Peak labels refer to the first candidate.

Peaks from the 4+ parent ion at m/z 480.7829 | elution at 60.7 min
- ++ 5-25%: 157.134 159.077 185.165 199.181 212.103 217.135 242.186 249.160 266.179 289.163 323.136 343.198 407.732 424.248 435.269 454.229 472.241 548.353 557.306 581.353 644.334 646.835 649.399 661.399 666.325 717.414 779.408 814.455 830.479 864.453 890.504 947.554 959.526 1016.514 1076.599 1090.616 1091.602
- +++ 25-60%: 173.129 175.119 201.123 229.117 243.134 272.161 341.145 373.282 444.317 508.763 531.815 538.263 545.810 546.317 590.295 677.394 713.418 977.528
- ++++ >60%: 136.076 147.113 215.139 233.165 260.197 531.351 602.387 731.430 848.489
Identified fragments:
136.08 → imm(Y)
147.11 → y(1)
159.08 → internal AS
173.13 → internal SL-CO
201.12 → internal SL
215.14 → a(2)
229.12 → internal VE
242.19 → y(2)-H2O
243.13 → b(2)
260.20 → y(2)
266.18 → y(5)^2+
272.16 → internal SAL
343.20 → internal ASAL
373.28 → y(3)
444.32 → y(4)
531.35 → y(5)
545.81 → b(9)^2+
546.32 → b(9)^2+ isotope
602.39 → y(6)
713.42 → y(7)-H2O
731.43 → y(7)
890.50 → b(7)
959.53 → b(8)-H2O
977.53 → b(8)
1090.62 → b(9)
Likeliest peptide: IEKDKLYSLVEASALIK
ID confidence: near certain, 99%
Modified residues: none
Precursor mass error: +2.4 ppm
Explained intensity: 55%
Neutral mass: 1919.102 Da
Order not shown by the fragments: I1-E2, K3-Y7

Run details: Sampled organism(s): Maribacter sp. MAR_2009_72. The protease used was trypsin. The mass spectrometer used was Q Exactive HF, with HCD as the fragmentation method.